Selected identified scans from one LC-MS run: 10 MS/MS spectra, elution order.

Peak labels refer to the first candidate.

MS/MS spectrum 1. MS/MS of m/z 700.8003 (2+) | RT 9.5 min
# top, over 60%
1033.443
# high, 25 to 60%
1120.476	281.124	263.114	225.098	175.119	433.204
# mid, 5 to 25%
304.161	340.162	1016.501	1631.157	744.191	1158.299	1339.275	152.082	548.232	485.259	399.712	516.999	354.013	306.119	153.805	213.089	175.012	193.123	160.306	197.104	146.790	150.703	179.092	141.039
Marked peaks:
- y1 +R, 175.12
- y2 +E, 304.16
- y3 +E, 433.20
- y4 +D, 548.23
- y9, 1033.44
- y10 +S, 1120.48
- b2 +[Acetyl]-TH, 281.12
- b2-H2O, 263.11
- a3, 340.16
- internal-HS-CO, 197.10
- internal-HS, 225.10
Leading candidate: [Acetyl]-THSPATSEDEER
ID confidence: 0.99
Error: +0.6 ppm; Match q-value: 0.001

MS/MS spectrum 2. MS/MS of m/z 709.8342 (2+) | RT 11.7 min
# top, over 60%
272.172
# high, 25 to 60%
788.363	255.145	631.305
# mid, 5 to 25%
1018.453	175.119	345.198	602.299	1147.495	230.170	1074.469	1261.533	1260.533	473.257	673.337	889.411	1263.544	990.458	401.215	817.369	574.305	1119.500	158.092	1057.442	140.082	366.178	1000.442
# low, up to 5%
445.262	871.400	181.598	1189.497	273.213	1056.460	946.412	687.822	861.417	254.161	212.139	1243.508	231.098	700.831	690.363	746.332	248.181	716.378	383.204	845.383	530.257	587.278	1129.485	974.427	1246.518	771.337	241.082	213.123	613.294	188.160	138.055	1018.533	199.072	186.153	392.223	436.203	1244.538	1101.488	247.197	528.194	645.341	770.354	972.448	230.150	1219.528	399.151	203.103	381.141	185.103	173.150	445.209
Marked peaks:
- y1 +R, 175.12
- y2 +P, 272.17
- y3 +E, 401.22
- y4 +E, 530.26
- y5 +T, 631.31
- y6 +D, 746.33
- y7 +A, 817.37
- y8 +E, 946.41
- y9 +Q, 1074.47
- b1 +[TMT6plex]-D, 345.20
- b2 +Q, 473.26
- b3 +E, 602.30
- b4 +A, 673.34
- b5 +D, 788.36
- b6 +T, 889.41
- b7 +E, 1018.45
- b8 +E, 1147.50
- b9 +P, 1244.54
- y1-NH3, 158.09
- y2-H2O, 254.16
- y2-NH3, 255.15
- y3-H2O, 383.20
- y5-H2O, 613.29
- y9-H2O, 1056.46
- y9-NH3, 1057.44
- b5-H2O, 770.35
- b5-NH3, 771.34
- b6-H2O, 871.40
- b7-H2O, 1000.44
- b8-H2O, 1129.49
- a2, 445.26
- a3, 574.31
- a4, 645.34
- a6, 861.42
- a7, 990.46
- a8, 1119.50
- p-H2O^2, 700.83
- internal-TE-CO, 203.10
- internal-TE, 231.10
- cleaved tag, 230.17
Leading candidate: [TMT6plex]-DQEADTEEPR
ID confidence: 0.99
Error: +1.0 ppm; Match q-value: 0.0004

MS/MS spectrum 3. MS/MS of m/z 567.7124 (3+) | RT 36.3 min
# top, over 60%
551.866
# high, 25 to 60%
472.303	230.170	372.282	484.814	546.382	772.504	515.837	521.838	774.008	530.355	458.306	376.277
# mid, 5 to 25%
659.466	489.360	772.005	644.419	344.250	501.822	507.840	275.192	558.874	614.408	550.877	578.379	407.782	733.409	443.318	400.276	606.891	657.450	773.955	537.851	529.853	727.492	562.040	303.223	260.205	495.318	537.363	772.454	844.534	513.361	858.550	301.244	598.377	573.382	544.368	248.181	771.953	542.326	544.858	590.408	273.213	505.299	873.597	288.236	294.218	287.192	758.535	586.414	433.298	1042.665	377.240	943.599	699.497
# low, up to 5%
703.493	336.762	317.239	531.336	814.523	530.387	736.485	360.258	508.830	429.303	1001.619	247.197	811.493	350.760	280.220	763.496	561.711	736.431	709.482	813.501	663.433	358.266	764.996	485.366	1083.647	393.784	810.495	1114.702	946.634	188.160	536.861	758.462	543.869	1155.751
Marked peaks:
- y1 +K[TMT6plex], 376.28
- y2 +L, 489.36
- y3 +G, 546.38
- y4 +I, 659.47
- y5 +V, 758.54
- y7 +NE, 1001.62
- y8 +L, 1114.70
- b1^2 +[TMT6plex]-K[TMT6plex], 294.22
- b2^2 +L, 350.76
- b3^2 +N, 407.78
- b4 +E, 943.60
- b4^2, 472.30
- b5 +V, 1042.67
- b5^2, 521.84
- b6 +I, 1155.75
- b6^2, 578.38
- b7^2 +G, 606.89
- b8^2 +L, 663.43
- y1-H2O, 358.27
- b7-NH3^2, 598.38
- p-H2O^3, 561.71
- p-NH3^3, 562.04
- cleaved tag, 230.17
Leading candidate: [TMT6plex]-K[TMT6plex]LNEVIGLK[TMT6plex]
ID confidence: 0.99
Error: -0.9 ppm; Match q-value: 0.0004

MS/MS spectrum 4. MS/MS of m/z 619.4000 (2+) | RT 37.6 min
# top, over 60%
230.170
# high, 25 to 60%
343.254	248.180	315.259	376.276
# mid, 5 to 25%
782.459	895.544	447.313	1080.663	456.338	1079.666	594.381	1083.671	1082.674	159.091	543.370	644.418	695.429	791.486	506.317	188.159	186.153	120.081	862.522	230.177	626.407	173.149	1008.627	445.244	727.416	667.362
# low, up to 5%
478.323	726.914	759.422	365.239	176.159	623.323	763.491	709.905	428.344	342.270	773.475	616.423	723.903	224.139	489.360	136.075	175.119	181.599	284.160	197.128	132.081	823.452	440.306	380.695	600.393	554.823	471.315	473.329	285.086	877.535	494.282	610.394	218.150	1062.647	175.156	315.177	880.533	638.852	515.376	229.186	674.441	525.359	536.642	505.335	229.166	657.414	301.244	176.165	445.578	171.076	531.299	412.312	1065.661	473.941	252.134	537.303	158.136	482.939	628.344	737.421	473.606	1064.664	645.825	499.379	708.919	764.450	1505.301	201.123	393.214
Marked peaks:
- y1 +K[TMT6plex], 376.28
- y2 +A, 447.31
- y3 +F, 594.38
- y4 +T, 695.43
- y5 +S, 782.46
- y6 +I, 895.54
- b1 +[TMT6plex]-I, 343.25
- b2 +I, 456.34
- b3 +S, 543.37
- b4 +T, 644.42
- b5 +F, 791.49
- b6 +A, 862.52
- y5-H2O, 764.45
- y6-H2O, 877.54
- b3-H2O, 525.36
- b4-H2O, 626.41
- b5-H2O, 773.48
- a1, 315.26
- a2, 428.34
- a3, 515.38
- a4, 616.42
- a5, 763.49
- p-H2O^2, 610.39
- internal-IS, 201.12
- imm(F), 120.08
- cleaved tag, 230.17
Leading candidate: [TMT6plex]-IISTFAK[TMT6plex]
ID confidence: 0.99
Error: +0.6 ppm; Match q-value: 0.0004

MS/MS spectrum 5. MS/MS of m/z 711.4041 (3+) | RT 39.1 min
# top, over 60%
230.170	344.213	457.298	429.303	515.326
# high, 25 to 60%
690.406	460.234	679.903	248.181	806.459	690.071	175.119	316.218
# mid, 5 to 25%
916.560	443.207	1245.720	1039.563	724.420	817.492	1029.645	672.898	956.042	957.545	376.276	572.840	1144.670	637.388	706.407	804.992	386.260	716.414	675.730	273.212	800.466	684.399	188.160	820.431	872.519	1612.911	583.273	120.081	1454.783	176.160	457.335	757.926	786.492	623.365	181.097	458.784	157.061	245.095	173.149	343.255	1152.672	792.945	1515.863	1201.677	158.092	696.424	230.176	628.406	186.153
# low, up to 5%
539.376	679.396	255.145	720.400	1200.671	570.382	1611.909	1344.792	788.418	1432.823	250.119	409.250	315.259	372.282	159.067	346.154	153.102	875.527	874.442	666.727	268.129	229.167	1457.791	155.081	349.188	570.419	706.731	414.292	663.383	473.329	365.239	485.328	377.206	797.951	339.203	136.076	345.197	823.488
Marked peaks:
- y1 +R, 175.12
- y4 +PGM, 460.23
- y5 +K[TMT6plex], 817.49
- y5^2, 409.25
- y6 +V, 916.56
- y6^2, 458.78
- y7 +I, 1029.65
- y7^2, 515.33
- y8 +D, 1144.67
- y8^2, 572.84
- y9 +T, 1245.72
- y9^2, 623.37
- y10 +V, 1344.79
- y10^2, 672.90
- y11^2 +S, 716.41
- b1 +[TMT6plex]-N, 344.21
- b2 +I, 457.30
- b5 +PM[Oxidation]S, 788.42
- y1-NH3, 158.09
- y3-NH3, 346.15
- y4-NH3, 443.21
- y5-NH3, 800.47
- y13-CH4SO, 1611.91
- b4-CH4SO, 637.39
- b5-CH4SO, 724.42
- b6-CH4SO, 823.49
- b8-CH4SO, 1039.56
- a1, 316.22
- a2, 429.30
- p-CH4SO^3, 690.07
- internal-PG, 155.08
- internal-PM[Oxidation], 245.10
- internal-VK[TMT6plex], 457.34
- internal-IVK[TMT6plex], 570.42
- cleaved tag, 230.17
- p-CH4SO^3 13C, 690.41
- y13-CH4SO 13C, 1612.91
Leading candidate: [TMT6plex]-NIPM[Oxidation]SVTDIVK[TMT6plex]PGMR
ID confidence: 0.99
Error: +0.3 ppm; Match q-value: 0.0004

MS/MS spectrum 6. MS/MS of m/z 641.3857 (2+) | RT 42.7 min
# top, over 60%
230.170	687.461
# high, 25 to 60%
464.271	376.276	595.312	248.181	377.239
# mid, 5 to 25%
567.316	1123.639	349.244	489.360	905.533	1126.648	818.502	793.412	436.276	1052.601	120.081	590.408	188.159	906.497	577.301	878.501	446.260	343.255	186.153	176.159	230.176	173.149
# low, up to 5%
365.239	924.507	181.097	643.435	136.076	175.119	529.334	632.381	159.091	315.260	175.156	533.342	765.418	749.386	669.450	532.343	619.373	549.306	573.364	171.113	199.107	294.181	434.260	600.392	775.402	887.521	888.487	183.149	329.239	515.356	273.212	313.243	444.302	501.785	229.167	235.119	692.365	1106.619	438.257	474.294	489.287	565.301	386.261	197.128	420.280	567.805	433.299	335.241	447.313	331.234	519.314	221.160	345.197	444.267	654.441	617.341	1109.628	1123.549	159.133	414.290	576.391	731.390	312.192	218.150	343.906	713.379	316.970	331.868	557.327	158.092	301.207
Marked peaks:
- y1 +K[TMT6plex], 376.28
- y2 +L, 489.36
- y3 +T, 590.41
- y4 +P, 687.46
- y5 +M, 818.50
- y6 +S, 905.53
- b1 +[TMT6plex]-F, 377.24
- b2 +S, 464.27
- b3 +M, 595.31
- b4 +P, 692.37
- b5 +T, 793.41
- b6 +L, 906.50
- y4-H2O, 669.45
- y6-H2O, 887.52
- y6-H2O^2, 444.27
- b2-H2O, 446.26
- b3-H2O, 577.30
- b5-H2O, 775.40
- b6-H2O, 888.49
- a1, 349.24
- a2, 436.28
- a3, 567.32
- a5, 765.42
- a6, 878.50
- p-H2O^2, 632.38
- internal-PT-CO, 171.11
- internal-PT-H2O, 181.10
- internal-PT, 199.11
- internal-PTL-H2O, 294.18
- internal-PTL, 312.19
- imm(F), 120.08
- cleaved tag, 230.17
Leading candidate: [TMT6plex]-FSMPTLK[TMT6plex]
ID confidence: 0.99
Error: +0.0 ppm; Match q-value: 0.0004

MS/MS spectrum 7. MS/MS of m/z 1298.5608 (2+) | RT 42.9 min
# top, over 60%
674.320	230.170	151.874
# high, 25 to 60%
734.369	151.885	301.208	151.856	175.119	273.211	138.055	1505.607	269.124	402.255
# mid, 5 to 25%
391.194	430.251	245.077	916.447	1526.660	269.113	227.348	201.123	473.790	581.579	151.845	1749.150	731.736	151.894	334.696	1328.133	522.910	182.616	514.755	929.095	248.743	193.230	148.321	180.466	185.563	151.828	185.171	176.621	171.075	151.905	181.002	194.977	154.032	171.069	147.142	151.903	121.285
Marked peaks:
- y1 +R, 175.12
- y3 +SE, 391.19
- y6 +ETL, 734.37
- b1 +[TMT6plex]-A, 301.21
- b2 +E, 430.25
- b4 +ED, 674.32
- b6 +LE, 916.45
- b11, 1505.61
- a1, 273.21
- a2, 402.26
- cleaved tag, 230.17
Leading candidate: [TMT6plex]-AEEDLEEDDDDELDETLSER
ID confidence: 0.90
Error: +1.4 ppm; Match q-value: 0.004

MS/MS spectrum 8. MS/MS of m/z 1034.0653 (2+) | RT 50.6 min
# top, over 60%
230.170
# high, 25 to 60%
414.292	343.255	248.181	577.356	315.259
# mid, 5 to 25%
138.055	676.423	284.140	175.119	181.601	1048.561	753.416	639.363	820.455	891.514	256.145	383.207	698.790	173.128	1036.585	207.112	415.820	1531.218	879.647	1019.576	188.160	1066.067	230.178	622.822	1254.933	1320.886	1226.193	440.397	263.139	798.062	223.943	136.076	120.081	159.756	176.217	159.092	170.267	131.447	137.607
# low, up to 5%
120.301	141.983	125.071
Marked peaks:
- y1 +R, 175.12
- y9, 1048.56
- b1 +[TMT6plex]-I, 343.26
- b2 +A, 414.29
- b3 +Y, 577.36
- b4 +V, 676.42
- b6 +SQ, 891.51
- b7 +Q, 1019.58
- a1, 315.26
- internal-PWV, 383.21
- imm(F), 120.08
- imm(Y), 136.08
- imm(W), 159.09
- cleaved tag, 230.17
Leading candidate: [TMT6plex]-IAYVSQQPWVFSGTVR
ID confidence: 0.90
Error: +0.4 ppm; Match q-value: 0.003

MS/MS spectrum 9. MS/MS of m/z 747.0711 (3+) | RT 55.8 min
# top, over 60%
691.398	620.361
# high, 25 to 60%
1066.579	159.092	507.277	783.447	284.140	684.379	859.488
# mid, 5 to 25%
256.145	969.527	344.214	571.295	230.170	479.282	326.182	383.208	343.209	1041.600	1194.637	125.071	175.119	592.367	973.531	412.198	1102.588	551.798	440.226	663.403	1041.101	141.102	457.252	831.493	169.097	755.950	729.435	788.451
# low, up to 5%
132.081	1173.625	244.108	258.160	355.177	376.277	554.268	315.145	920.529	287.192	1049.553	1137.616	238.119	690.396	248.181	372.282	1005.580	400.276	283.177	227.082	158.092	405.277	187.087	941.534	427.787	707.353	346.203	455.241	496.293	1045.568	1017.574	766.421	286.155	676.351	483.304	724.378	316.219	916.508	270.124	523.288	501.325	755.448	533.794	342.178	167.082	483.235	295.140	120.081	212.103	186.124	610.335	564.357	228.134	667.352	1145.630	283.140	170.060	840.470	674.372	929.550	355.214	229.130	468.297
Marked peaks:
- y1 +R, 175.12
- y3 +PA, 343.21
- y4 +N, 457.25
- y4^2, 229.13
- y5 +N, 571.30
- y6 +I, 684.38
- y7 +V, 783.45
- y8 +W, 969.53
- y9 +P, 1066.58
- y9^2, 533.79
- y10 +A, 1137.62
- y11 +G, 1194.64
- b1 +[TMT6plex]-N, 344.21
- b2 +Y, 507.28
- b3 +L, 620.36
- b4 +A, 691.40
- b5 +P, 788.45
- b6 +A, 859.49
- b7 +W, 1045.57
- b8 +G, 1102.59
- b9 +A, 1173.63
- y1-NH3, 158.09
- y3-NH3, 326.18
- y4-NH3, 440.23
- y5-NH3, 554.27
- y6-NH3, 667.35
- y7-NH3, 766.42
- y9-NH3, 1049.55
- b4-NH3, 674.37
- a1, 316.22
- a2, 479.28
- a3, 592.37
- a4, 663.40
- a6, 831.49
- a7, 1017.57
- a9, 1145.63
- internal-AP-CO, 141.10
- internal-AP, 169.10
- internal-NP, 212.10
- internal-IN, 228.13
- internal-WG, 244.11
- internal-PW-CO, 256.15
- internal-WV-CO, 258.16
- internal-NPA, 283.14
- internal-PW, 284.14
- internal-WV, 286.16
- internal-AWG, 315.15
- internal-INN, 342.18
- internal-PAW, 355.18
- internal-PWV, 383.21
- internal-PAWG, 412.20
- internal-PAWGA, 483.24
- internal-PWVI, 496.29
- internal-PWVIN, 610.34
- internal-PWVINN, 724.38
- imm(W), 159.09
- cleaved tag, 230.17
Leading candidate: [TMT6plex]-NYLAPAWGAPWVINNPAR
ID confidence: 0.99
Error: +0.6 ppm; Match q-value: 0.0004

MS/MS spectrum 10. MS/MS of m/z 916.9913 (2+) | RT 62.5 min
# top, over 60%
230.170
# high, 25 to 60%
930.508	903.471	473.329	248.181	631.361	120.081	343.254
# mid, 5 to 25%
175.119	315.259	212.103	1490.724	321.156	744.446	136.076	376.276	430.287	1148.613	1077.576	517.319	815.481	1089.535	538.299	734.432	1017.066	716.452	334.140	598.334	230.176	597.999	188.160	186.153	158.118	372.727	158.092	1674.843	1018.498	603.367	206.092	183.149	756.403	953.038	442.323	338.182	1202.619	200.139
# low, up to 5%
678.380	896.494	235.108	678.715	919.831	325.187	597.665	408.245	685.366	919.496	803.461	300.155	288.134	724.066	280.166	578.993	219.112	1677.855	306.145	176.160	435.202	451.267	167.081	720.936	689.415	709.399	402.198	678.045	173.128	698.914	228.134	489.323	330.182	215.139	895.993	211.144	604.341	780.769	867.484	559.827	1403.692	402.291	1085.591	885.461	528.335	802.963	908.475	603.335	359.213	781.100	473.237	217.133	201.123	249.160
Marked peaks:
- y1 +R, 175.12
- y2 +Y, 338.18
- y3 +L, 451.27
- y4 +S, 538.30
- y5 +F, 685.37
- y6 +A, 756.40
- y7 +F, 903.47
- y8 +D, 1018.50
- y9 +A, 1089.54
- y10 +L, 1202.62
- y12 +SN, 1403.69
- y13 +S, 1490.72
- b1 +[TMT6plex]-I, 343.25
- b2 +S, 430.29
- b3 +S, 517.32
- b4 +N, 631.36
- b5 +L, 744.45
- b6 +A, 815.48
- b7 +D, 930.51
- b8 +F, 1077.58
- b9 +A, 1148.61
- y1-NH3, 158.09
- y2-NH3, 321.16
- y7-H2O, 885.46
- a1, 315.26
- a2, 402.29
- a3, 489.32
- a4, 603.37
- a5, 716.45
- p-NH3^2, 908.48
- internal-SL-CO, 173.13
- internal-NL-CO, 200.14
- internal-SL, 201.12
- internal-FA, 219.11
- internal-NL, 228.13
- internal-FS, 235.11
- internal-AFS-H2O, 288.13
- internal-LAD, 300.16
- internal-AFS, 306.15
- internal-ADF, 334.14
- internal-SSNL, 402.20
- imm(F), 120.08
- imm(Y), 136.08
- cleaved tag, 230.17
Leading candidate: [TMT6plex]-ISSNLADFAFSLYR
ID confidence: 0.99
Error: +0.5 ppm; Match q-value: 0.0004

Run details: Sample organism: Rattus norvegicus. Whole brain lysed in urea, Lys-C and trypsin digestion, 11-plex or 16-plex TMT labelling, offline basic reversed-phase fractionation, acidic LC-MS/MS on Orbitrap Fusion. The sample: material: whole brain. Digested with trypsin. Mass spectrometer Orbitrap Fusion, fragmentation HCD.